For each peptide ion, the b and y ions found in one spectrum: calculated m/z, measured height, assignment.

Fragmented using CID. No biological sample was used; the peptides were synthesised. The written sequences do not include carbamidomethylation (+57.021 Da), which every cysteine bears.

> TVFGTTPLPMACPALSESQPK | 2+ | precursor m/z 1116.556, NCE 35
  372.224/1 (y3)
  459.256/3 (y4)
  506.261/3 (b5)
  588.299/4 (y5)
  607.309/7 (b6)
  675.331/17 (y6)
  708.336/10 (y13²⁺)
  764.879/2 (y14²⁺)
  788.415/4 (y7)
  813.405/16 (y15²⁺)
  817.445/11 (b8)
  859.452/1 (y8)
  863.929/20 (y16²⁺)
  914.498/3 (b9)
  942.963/12 (y18²⁺)
  956.505/29 (y9)
  1016.498/59 (y19²⁺)
  1045.539/6 (b10)
  1187.573/14 (y11)
  1276.606/7 (b12)
  1318.613/2 (y12)
  1415.666/95 (y13)
  1444.696/2 (b14)
  1528.750/2 (y14)
  1557.780/6 (b15)
  1625.803/100 (y15)
  1644.812/2 (b16)
  1726.850/6 (y16)
  1988.946/6 (b19)

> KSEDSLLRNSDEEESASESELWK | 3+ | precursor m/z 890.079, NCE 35
  288.163/3 (y4²⁺)
  330.664/2 (b6²⁺)
  331.679/2 (y5²⁺)
  333.192/11 (y2)
  345.177/1 (b3)
  387.206/1 (b7²⁺)
  439.716/1 (y7²⁺)
  446.276/8 (y3)
  460.204/15 (b4)
  465.256/2 (b8²⁺)
  522.278/3 (b9²⁺)
  547.236/3 (b5)
  575.319/6 (y4)
  583.272/7 (y10²⁺)
  623.307/41 (b11²⁺)
  647.794/5 (y11²⁺)
  660.320/9 (b6)
  662.351/21 (y5)
  687.828/11 (b12²⁺)
  712.315/4 (y12²⁺)
  752.350/20 (b13²⁺)
  769.828/6 (y13²⁺)
  773.404/13 (b7)
  791.393/22 (y6)
  813.344/4 (y14²⁺)
  816.871/24 (b14²⁺)
  860.387/22 (b15²⁺)
  870.366/11 (y15²⁺)
  878.425/61 (y7)
  895.906/2 (b16²⁺)
  929.505/4 (b8)
  939.422/17 (b17²⁺)
  948.416/11 (y16²⁺)
  949.463/28 (y8)
  1003.943/10 (b18²⁺)
  1004.958/15 (y17²⁺)
  1036.495/41 (y9)
  1043.548/7 (b9)
  1047.459/6 (b19²⁺)
  1061.500/7 (y18²⁺)
  1105.016/64 (y19²⁺)
  1111.980/33 (b20²⁺)
  1130.580/5 (b10)
  1162.530/20 (y20²⁺)
  1165.537/21 (y10)
  1168.522/40 (b21²⁺)
  1227.051/26 (y21²⁺)
  1245.607/8 (b11)
  1261.562/44 (b22²⁺)
  1270.567/100 (y22²⁺)
  1294.580/11 (y11)
  1374.650/3 (b12)
  1423.622/16 (y12)
  1538.649/1 (y13)
  1632.735/3 (b14)
  1739.724/2 (y15)

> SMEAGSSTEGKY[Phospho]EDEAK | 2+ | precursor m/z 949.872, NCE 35
  347.193/19 (y3)
  348.122/6 (b3)
  419.159/8 (b4)
  462.219/17 (y4)
  476.181/7 (b5)
  533.229/5 (b11²⁺)
  563.213/9 (b6)
  574.729/2 (y9²⁺)
  591.262/10 (y5)
  625.253/15 (y10²⁺)
  650.245/4 (b7)
  654.744/3 (b12²⁺)
  668.769/11 (y11²⁺)
  712.285/20 (y12²⁺)
  740.796/63 (y13²⁺)
  751.293/2 (b8)
  776.314/85 (y14²⁺)
  776.779/15 (b14²⁺)
  834.292/56 (y6)
  840.835/57 (y15²⁺)
  876.819/26 (b16²⁺)
  880.335/16 (b9)
  906.356/11 (y16²⁺)
  937.357/10 (b10)
  962.387/9 (y7)
  1019.408/100 (y8)
  1065.452/5 (b11)
  1148.451/16 (y9)
  1249.498/41 (y10)
  1308.481/8 (b12)
  1336.530/41 (y11)
  1423.562/23 (y12)
  1437.524/16 (b13)
  1480.584/25 (y13)
  1551.621/13 (y14)
  1552.551/52 (b14)
  1681.594/33 (b15)
  1752.631/12 (b16)